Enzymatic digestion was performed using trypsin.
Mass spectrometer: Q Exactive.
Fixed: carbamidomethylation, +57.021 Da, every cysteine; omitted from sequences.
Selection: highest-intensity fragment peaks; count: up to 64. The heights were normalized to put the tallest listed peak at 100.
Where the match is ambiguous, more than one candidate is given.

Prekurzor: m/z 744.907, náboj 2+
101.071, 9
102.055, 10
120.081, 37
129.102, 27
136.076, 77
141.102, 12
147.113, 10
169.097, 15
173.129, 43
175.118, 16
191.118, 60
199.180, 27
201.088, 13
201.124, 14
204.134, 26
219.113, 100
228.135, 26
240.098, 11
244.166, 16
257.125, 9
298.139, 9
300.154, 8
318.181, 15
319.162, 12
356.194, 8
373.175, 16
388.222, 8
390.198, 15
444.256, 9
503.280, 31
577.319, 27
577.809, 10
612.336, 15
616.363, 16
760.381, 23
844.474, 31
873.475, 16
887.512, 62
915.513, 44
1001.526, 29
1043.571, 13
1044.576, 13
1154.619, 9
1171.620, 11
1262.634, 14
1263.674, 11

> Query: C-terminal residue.
The residue is lysine (K).

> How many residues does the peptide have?
14 amino acid residues.

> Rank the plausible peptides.
AFVQQAEVILADGK
Match confidence: very strong, 99%

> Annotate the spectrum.
219.11	b2
191.12	a2
915.51	y9
120.08	imm. F
503.28	y5
844.47	y8
129.10	y1-H2O
577.32	y11-H2O^2
204.13	y2
228.14	VQ internal
373.18	y4-NH3
616.36	y6
390.20	y4
318.18	b3
1043.57	y10
1044.58	y10 isotope
201.09	AE internal
319.16	y3
1171.62	y11
147.11	y1
102.06	imm. E
577.81	y11-NH3^2
101.07	imm. Q
257.13	QQ internal
1154.62	y11-NH3
300.15	AEV internal
356.19	VQQ internal

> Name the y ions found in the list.
y1, y2, y3, y4, y5, y6, y8, y9, y10 and y11.

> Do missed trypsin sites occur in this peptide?
None present.

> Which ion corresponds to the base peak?
m/z 219.113 is assigned as b2, that is, the first 2 residues (AF), charge 1+.

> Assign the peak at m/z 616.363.
That peak, m/z 616.363, is y6: the last 6 residues (ILADGK), charge 1+.